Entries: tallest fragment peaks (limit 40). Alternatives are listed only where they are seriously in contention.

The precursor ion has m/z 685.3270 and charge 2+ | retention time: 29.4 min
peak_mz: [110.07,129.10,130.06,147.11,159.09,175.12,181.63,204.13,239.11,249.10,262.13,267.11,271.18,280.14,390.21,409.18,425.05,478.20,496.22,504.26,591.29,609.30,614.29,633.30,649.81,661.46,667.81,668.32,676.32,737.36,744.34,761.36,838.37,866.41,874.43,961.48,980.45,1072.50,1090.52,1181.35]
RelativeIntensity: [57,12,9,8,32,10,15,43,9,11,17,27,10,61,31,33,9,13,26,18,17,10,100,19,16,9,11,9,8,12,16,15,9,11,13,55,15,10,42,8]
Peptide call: AAHESIQENWGK [0.99]
Calculated monoisotopic mass: 1368.6422 Da
Share of listed intensity explained: 89%
Cleavages seen: 11 of 11
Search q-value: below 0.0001
Protein match: Omega-6 fatty acid desaturase, chloroplastic (FAD6, P46312)
Position in protein: 383-394
Protein's organism: Arabidopsis thaliana
Precursor neutral mass: 1368.639 Da
Annotated peaks: 147.11 [y1 +K], 204.13 [y2 +G], 390.21 [y3 +W], 504.26 [y4 +N], 633.30 [y5 +E], 761.36 [y6 +Q], 874.43 [y7 +I], 961.48 [y8 +S], 1090.52 [y9 +E], 614.29 [y10^2+ +H], 649.81 [y11^2+ +A], 280.14 [b3 +AAH], 409.18 [b4 +E], 496.22 [b5 +S], 609.30 [b6 +I], 737.36 [b7 +Q], 866.41 [b8 +E], 980.45 [b9 +N], 129.10 [y1-H2O], 744.34 [y6-NH3], 1072.50 [y9-H2O], 262.13 [b3-H2O], 478.20 [b5-H2O], 591.29 [b6-H2O], 676.32 [p-H2O^2+], 239.11 [int(HE-CO)], 249.10 [int(HE-H2O)], 267.11 [int(HE)], 110.07 [immonium H], 159.09 [immonium W]

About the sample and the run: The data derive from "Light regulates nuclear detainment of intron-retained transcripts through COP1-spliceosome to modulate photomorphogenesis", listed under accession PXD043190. The sample was obtained from Arabidopsis thaliana. Sample conditions: genotype: DCS1 overexpression (YFP tag); treatment: immunoprecipitation bait DCS1 (YFP tag). Proteins were digested with trypsin. Acquisition details: instrument Orbitrap Fusion, fragmentation HCD.